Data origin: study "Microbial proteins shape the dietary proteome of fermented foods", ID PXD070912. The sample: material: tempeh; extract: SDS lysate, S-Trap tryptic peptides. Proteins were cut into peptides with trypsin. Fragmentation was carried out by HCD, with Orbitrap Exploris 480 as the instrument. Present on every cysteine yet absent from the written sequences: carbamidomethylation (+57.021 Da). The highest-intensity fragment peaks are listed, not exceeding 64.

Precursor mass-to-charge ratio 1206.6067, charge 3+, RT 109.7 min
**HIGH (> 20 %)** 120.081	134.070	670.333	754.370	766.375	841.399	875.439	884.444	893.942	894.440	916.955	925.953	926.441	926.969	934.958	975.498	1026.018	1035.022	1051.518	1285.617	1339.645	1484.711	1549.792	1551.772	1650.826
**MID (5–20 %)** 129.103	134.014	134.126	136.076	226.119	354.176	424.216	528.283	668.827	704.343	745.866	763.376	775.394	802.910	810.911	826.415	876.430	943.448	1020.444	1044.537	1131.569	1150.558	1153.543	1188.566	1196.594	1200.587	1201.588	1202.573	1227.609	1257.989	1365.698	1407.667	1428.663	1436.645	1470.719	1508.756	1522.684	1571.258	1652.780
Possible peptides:
1. QPQGPKPGFMVEGATLETVTPIPYDVVNDLKGGY (prob. 90%)
Mods: none; Calculated monoisotopic mass: 3616.8123 Da; Error: -3.9 ppm; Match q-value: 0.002; Measured neutral mass: 3616.798 Da
Peak assignments: 424.216 [y4], 766.375 [y7], 1339.645 [y12], 670.333 [y12(2+)], 1549.792 [y14], 775.394 [y14(2+)], 1650.826 [y15], 226.119 [b2], 354.176 [b3], 763.376 [b15(2+)], 884.444 [b17(2+)], 934.958 [b18(2+)], 1035.022 [b20(2+)], 1051.518 [b10-NH3], 1150.558 [b11-NH3], 668.827 [b13-NH3(2+)], 1407.667 [b14-NH3], 704.343 [b14-NH3(2+)], 754.370 [b15-H2O(2+)], 810.911 [b16-H2O(2+)], 875.439 [b17-H2O(2+)], 925.953 [b18-H2O(2+)], 926.441 [b18-NH3(2+)], 975.498 [b19-H2O(2+)], 1026.018 [b20-H2O(2+)], 1131.569 [b22-NH3(2+)], 1200.587 [precursor-H2O(3+)], 120.081 [imm. F], 136.076 [imm. Y]